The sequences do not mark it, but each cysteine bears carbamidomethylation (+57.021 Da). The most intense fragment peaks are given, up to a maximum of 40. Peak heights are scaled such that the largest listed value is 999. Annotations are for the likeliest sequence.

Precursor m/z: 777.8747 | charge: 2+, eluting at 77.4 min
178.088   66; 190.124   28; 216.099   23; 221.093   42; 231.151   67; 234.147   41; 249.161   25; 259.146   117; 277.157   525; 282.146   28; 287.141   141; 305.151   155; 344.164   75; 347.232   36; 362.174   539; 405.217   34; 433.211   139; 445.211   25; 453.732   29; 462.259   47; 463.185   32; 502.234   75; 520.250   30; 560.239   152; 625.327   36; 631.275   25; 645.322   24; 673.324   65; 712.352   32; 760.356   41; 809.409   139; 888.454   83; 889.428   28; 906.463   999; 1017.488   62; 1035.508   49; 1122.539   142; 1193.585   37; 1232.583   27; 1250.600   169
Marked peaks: y_2 at 234.147 | y_3 at 347.232 | y_4 at 462.259 | y_5 at 625.327 | y_6 at 712.352 | y_7 at 809.409 | y_8 at 906.463 | y_8++ at 453.732 | y_9 at 1035.508 | y_10 at 1122.539 | y_11 at 1193.585 | y_12 at 1250.600 | b_2 at 305.151 | b_3 at 362.174 | b_4 at 433.211 | y_8-H2O at 888.454 | y_8-NH3 at 889.428 | y_9-H2O at 1017.488 | y_12-H2O at 1232.583 | b_2-H2O at 287.141 | b_3-H2O at 344.164 | b_5-H2O at 502.234 | b_6-H2O at 631.275 | a_2 at 277.157 | a_4 at 405.217 | GAS internal at 216.099 | YG internal at 221.093 | PPS internal at 282.146 | PPSY internal at 445.211 | PSYD internal at 463.185 | PPSYD internal at 560.239 | PPSYDL internal at 673.324
Ranking:
* [Acetyl]-VYGASEPPSYDLSK - 85%
Modified residues: acetylation on the N-terminus
Calculated mass: 1553.7250 Da
Precursor error: +6.4 ppm
Intensity explained: 91%
Cleavages seen: 11 of 13
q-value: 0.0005
Observed mass: 1553.735 Da

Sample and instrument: Taxon: Bombyx mori. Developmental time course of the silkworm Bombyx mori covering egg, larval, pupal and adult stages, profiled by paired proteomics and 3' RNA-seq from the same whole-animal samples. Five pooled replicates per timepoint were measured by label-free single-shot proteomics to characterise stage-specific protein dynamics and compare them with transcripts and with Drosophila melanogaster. Conditions of this sample: material: whole animal; time: egg, freshly laid (white); stage: egg. enzyme=trypsin. MS instrument: Orbitrap Exploris 480 | fragmentation: HCD.